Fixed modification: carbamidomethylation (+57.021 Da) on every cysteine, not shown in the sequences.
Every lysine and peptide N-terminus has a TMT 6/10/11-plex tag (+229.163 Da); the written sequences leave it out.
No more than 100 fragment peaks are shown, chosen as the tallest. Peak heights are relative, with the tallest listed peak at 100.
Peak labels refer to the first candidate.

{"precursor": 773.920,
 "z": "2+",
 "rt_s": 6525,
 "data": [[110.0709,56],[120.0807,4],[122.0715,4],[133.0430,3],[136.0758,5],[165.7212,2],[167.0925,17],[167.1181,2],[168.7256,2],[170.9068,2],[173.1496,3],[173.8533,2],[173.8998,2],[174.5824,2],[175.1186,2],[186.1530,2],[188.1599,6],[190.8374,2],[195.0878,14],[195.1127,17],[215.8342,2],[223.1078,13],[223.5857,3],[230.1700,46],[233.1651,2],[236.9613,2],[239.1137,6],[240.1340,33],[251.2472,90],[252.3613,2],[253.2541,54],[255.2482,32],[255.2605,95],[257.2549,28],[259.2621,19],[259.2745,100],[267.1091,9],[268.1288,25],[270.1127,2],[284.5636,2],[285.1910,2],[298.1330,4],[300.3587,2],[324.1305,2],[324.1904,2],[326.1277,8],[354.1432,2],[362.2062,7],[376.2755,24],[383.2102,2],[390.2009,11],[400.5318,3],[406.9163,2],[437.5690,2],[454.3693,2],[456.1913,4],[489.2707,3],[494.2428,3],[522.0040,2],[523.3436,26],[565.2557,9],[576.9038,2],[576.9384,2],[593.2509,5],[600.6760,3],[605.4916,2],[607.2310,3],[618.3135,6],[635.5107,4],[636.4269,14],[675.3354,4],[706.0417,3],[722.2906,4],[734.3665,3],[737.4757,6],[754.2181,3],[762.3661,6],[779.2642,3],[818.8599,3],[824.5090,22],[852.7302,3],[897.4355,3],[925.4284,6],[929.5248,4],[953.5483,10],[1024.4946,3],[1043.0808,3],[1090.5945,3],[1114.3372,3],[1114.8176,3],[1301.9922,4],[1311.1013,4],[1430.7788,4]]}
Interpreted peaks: y1 +K (376.2755) | y2 +F (523.3436) | y6 (929.5248) | b1 +C (390.2009) | b2 +V (489.2707) | b3 +E (618.3135) | b4 +G (675.3354) | b5 +S (762.3661) | b6 +Y (925.4284) | b7 +V (1024.4946) | a1 (362.2062) | a5 (734.3665) | a6 (897.4355) | imm F (120.0807) | imm C(cam) (133.0430) | imm Y (136.0758) | whole tag (230.1700)
Proposed sequence: CVEGSYVFK
P(correct): 0.90
Formula: C65[13C]8H113N13[15N]2O19S
Calculated monoisotopic mass: 1545.8267 Da
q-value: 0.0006
From protein: Rab GDP dissociation inhibitor (MGAL_10B006587, A0A8B6BG90)
Position in protein: 103-111
Order not shown by the fragments: none

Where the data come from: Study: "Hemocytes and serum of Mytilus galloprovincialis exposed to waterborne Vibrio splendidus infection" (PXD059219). The sample was taken from Mytilus galloprovincialis. The protein sample was treated with trypsin for digestion. These spectra were measured on LTQ Orbitrap Elite.